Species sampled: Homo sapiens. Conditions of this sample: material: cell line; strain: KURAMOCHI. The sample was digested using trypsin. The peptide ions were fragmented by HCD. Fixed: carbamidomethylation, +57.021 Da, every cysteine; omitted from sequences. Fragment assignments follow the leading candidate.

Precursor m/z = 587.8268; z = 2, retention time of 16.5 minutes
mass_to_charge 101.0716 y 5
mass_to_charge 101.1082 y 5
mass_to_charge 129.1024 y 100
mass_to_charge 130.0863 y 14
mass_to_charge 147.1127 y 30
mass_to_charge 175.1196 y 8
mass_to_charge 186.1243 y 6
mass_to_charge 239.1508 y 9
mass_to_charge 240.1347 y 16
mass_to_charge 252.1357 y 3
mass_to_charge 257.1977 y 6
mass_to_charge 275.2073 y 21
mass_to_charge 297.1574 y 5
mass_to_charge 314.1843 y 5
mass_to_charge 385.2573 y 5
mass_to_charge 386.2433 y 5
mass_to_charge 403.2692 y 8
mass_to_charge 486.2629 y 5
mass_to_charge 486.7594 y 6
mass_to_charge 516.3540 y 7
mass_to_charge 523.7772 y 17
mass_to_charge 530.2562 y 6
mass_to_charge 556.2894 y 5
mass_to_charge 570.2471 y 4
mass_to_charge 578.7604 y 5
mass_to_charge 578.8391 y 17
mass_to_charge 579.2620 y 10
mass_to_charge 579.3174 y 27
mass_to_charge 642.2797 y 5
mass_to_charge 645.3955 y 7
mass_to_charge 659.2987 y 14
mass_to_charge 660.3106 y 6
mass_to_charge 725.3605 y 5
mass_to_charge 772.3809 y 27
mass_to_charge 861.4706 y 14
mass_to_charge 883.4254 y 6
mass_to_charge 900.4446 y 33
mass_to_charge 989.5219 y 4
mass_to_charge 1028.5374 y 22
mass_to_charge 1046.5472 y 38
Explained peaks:
101.0716  Imm-Q
101.1082  a1
129.1024  y1-H2O
130.0863  y1-NH3
147.1127  y1
186.1243  b2
257.1977  y2-H2O
275.2073  y2
297.1574  b3-NH3
314.1843  b3
385.2573  y3-H2O
386.2433  y3-NH3
403.2692  y3
486.2629  y8-H2O^2+
486.7594  y8-NH3^2+
516.3540  y4
523.7772  y9^2+
530.2562  b5
579.3174  prec-NH3^2+
642.2797  b6-NH3
645.3955  y5
659.2987  b6
772.3809  b7
861.4706  y7
883.4254  b8-NH3
900.4446  b8
989.5219  y8
1028.5374  b9
1046.5472  y9
Possible sequences: {"KGQSEEIQKK": "very strong"}
Molecular formula: C49H87N15O18 | Calculated mass: 1173.6354 Da | Backbone bonds with an ion: 8 of 9 | From protein: Large ribosomal subunit protein eL24 (RPL24, P83731) | Location: 61-70 | Protein's organism: Homo sapiens | Neutral mass: 1173.639 Da